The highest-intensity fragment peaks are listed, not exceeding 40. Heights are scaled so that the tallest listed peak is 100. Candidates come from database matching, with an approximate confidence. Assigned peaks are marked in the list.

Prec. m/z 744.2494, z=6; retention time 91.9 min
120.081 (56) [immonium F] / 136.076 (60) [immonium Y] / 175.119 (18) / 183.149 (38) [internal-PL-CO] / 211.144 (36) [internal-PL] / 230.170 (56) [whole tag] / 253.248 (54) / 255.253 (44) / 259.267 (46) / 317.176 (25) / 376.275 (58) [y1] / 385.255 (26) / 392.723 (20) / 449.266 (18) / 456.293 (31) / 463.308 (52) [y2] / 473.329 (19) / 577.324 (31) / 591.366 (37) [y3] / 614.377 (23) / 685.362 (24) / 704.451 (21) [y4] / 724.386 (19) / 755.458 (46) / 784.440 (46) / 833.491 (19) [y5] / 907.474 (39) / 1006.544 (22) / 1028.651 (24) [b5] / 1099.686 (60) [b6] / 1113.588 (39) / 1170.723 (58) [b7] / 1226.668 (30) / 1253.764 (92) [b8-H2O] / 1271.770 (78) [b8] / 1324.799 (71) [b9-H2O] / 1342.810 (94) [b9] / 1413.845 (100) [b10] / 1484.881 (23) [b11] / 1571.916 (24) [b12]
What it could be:
  (tmt)-K(tmt)QELAAATAAASNLSVEDDPLAVNYGFVPLIEIQSK(tmt) (prob. 0.90)
Modified residues: a TMT 6/10/11-plex tag on the N-terminus, a TMT 6/10/11-plex tag on K1 and a TMT 6/10/11-plex tag on K36; Theoretical neutral mass: 4459.4459 Da; Explained intensity: 63%; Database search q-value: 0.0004; From protein: aspartate--tRNA ligase (KIW84_060721, A0A9D4W273); Residues: 33-68; Organism: Pisum sativum; Order not shown by the fragments: K1-A5, N13-I31

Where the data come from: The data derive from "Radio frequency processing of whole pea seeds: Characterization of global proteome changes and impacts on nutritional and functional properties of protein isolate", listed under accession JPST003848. Species sampled: Lathyrus oleraceus subsp. oleraceus. The sample: material: seed protein isolate. Peptides were produced with trypsin as the protease. For these measurements the instrument was Q Exactive.